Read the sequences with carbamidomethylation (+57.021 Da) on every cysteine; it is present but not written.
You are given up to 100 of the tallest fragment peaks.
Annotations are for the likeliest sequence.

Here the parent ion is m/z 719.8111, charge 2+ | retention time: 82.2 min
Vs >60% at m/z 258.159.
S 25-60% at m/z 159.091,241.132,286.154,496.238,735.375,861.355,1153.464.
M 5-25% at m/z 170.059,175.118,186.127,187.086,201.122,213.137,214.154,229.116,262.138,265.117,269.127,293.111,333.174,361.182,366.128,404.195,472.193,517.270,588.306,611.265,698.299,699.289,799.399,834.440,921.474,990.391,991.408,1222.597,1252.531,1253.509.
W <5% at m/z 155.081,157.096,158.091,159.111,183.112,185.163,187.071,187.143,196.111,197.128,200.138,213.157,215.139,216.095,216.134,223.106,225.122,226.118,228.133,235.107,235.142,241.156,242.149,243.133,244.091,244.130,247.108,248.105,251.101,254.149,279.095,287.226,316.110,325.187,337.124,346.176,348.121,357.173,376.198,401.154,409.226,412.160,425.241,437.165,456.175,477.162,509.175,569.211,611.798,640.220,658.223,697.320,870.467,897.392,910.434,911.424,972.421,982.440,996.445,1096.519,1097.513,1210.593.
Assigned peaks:
ion	m/z
y2	262.138
y3	333.174
y4	496.238
y5	611.265
y6	698.299
y7	861.355
y8	990.391
y9	1153.464
y10	1252.531
b2	286.154
y2-H2O	244.130
a2	258.159
YSD internal	366.128
SDYA internal	437.165
YEY internal	456.175
imm(W)	159.091
Interpretation: WVYEYSDYADK
Confidence: firm, 99%
Could also be: none
PTMs: none | Precursor error: -0.8 ppm | Share of listed intensity explained: 41% | Residues the ladder does not order: D10-K11

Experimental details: Enzymatic digestion was performed using trypsin. Data acquired on Q Exactive.